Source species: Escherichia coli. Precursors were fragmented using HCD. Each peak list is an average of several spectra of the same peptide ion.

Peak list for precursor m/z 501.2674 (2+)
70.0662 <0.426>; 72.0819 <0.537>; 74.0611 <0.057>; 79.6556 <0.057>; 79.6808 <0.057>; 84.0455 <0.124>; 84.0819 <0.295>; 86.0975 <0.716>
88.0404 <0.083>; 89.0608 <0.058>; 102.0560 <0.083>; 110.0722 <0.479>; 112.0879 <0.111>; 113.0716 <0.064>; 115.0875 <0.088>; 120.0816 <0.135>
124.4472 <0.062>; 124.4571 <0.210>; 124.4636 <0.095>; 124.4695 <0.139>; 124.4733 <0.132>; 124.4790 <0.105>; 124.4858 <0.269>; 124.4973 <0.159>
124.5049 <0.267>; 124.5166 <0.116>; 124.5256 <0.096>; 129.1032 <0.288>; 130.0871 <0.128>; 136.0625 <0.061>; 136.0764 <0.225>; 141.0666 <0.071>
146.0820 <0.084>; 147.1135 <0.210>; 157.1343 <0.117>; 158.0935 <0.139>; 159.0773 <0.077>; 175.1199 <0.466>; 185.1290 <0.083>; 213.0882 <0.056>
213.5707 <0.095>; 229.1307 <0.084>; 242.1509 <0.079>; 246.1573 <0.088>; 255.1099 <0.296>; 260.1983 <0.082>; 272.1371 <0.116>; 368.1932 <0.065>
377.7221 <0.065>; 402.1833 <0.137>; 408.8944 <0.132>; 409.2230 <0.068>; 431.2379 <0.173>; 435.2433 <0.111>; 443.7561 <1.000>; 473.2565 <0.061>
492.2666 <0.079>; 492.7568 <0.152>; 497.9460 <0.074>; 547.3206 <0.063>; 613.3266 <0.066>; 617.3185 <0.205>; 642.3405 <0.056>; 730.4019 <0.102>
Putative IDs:
1. DRLWANAR	near certain
Mods: none
Chemical formula: C43H68N16O12
Monoisotopic mass: 1000.5203 Da
Bonds covered: 7 of 7
Taxon: Escherichia coli
Explained peaks:
86.0975: immonium L/I
88.0404: a_1
112.0879: immonium R-17
158.0935: y_1-17
175.1199: y_1
229.1307: y_2-17
246.1573: y_2
255.1099: b_2-17
272.1371: b_2
368.1932: b_3-17
431.2379: y_4
435.2433: y_7-17^2
443.7561: y_7^2
492.2666: prec-18^2
492.7568: prec-17^2
617.3185: y_5
642.3405: b_5
730.4019: y_6